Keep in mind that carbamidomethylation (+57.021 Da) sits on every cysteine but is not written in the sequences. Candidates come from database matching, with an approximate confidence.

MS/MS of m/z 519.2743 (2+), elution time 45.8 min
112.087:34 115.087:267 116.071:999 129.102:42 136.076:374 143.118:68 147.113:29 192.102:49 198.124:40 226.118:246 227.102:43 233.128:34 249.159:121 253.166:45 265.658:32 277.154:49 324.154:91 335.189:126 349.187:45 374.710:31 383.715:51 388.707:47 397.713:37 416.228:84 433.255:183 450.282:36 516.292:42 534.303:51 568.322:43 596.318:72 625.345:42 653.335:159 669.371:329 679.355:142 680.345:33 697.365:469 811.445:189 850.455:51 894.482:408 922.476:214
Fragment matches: 116.07: y1, 697.37: b5, 894.48: a7, 136.08: imm Y, 669.37: a5, 226.12: y2-H2O, 922.48: b7, 433.26: b3, 679.36: b5-H2O, 249.16: a2, 324.15: y3-NH3, 416.23: b3-NH3, 596.32: b4, 534.30: LRYT internal, 277.15: b2, 388.71: b6-H2O(2+), 349.19: b5(2+), 227.10: y2-NH3, 568.32: a4, 397.71: b6(2+), 112.09: imm R-NH3, 680.35: b5-NH3
Candidates, best first:
* YLRYTPQP	99%
PTMs: none
Theoretical neutral mass: 1036.5342 Da
Error: -0.1 ppm
Share of listed intensity explained: 76%
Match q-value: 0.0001
Order not shown by the fragments: Y1-L2

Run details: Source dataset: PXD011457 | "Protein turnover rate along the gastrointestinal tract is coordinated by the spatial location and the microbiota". Derived from Mus musculus. Sample details: fraction: SAX fraction pH 11. Digestion enzyme: trypsin. Spectra were acquired by HCD fragmentation.